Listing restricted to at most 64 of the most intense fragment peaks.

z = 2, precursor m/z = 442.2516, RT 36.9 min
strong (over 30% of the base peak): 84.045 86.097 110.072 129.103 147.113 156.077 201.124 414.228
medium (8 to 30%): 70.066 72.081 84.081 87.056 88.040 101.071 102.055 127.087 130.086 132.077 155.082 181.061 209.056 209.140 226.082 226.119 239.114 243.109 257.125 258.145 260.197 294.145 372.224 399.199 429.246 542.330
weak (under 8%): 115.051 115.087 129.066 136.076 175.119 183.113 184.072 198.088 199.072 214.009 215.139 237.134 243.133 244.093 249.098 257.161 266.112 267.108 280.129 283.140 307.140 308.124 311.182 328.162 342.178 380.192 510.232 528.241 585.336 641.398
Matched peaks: 147.113 [y1 +K], 372.224 [y3 +PQ], 429.246 [y4 +G], 542.330 [y5 +I], 641.398 [y6 +V], 243.109 [b2 +NQ], 342.178 [b3 +V], 129.103 [y1-H2O], 130.086 [y1-NH3], 257.161 [y2-H2O], 258.145 [y2-NH3], 226.082 [b2-NH3], 87.056 [a1], 283.140 [internal-GPQ], 70.066 [Imm-P], 72.081 [Imm-V], 84.045 [Imm-Q-NH3], 84.081 [Imm-K-NH3], 86.097 [Imm-L/I], 101.071 [Imm-Q]
Rank 1: NQVIGPQK
Match probability: 0.99
Molecular formula: C38H66N12O12
Monoisotopic mass: 882.4923 Da
Precursor mass error: -4.1 ppm
Backbone bonds with an ion: 5 of 7
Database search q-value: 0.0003
Taxon: Staphylococcus aureus
Order not fixed by the main ion series: N1-Q2, P6-Q7

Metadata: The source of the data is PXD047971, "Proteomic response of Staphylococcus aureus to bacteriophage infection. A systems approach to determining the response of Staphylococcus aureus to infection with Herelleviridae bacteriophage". Organism(s): Staphylococcus aureus. Experimental condition: strain: SA191REV (sequence type 239); material: cells; medium: LB. The enzyme used for digestion was trypsin. Mass spectrometer used: Q Exactive HF.